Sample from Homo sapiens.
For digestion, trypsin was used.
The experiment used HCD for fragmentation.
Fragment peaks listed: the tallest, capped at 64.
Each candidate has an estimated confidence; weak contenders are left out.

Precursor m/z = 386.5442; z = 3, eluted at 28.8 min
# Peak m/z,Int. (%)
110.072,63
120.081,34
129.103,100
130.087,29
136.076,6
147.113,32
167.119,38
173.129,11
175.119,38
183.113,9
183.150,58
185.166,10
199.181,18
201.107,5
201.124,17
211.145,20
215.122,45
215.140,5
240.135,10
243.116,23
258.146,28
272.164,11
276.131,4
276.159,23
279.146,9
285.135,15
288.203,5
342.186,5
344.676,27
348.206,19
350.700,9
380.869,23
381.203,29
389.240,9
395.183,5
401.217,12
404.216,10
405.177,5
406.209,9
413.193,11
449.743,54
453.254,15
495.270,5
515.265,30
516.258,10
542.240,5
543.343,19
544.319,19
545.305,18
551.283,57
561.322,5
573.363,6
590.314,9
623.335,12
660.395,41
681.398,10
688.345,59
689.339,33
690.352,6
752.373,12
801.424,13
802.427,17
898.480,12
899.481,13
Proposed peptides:
1. KMPIHFQEK, 99%
Modified residues: none; Calculated monoisotopic mass: 1156.6063 Da; Precursor error: +3.9 ppm; Explained intensity: 65%; Neutral mass: 1156.611 Da; Order not fixed by the main ion series: none
Annotation:
y1-H2O: 129.103
imm(H): 110.072
y5: 688.345
int. PI-CO: 183.150
y4: 551.283
y7++: 449.743
imm(F): 120.081
y1: 147.113
y8++: 515.265
y1-NH3: 130.087
precursor-NH3+++ 13C: 381.203
y2-H2O: 258.146
y5++: 344.676
y2: 276.159
precursor-NH3+++: 380.869
b2-NH3: 243.116
int. PI: 211.145
int. PIH: 348.206
int. HF: 285.135
b4-NH3: 453.254
y7 13C: 899.481
y6: 801.424
int. PIHFQ: 623.335
int. PIHFQE: 752.373
y7: 898.480
y6++: 401.217
int. HFQ: 413.193
y3: 404.216
b5-NH3: 590.314
int. MPI: 342.186
int. FQE: 405.177
int. PIHF: 495.270
int. HFQE: 542.240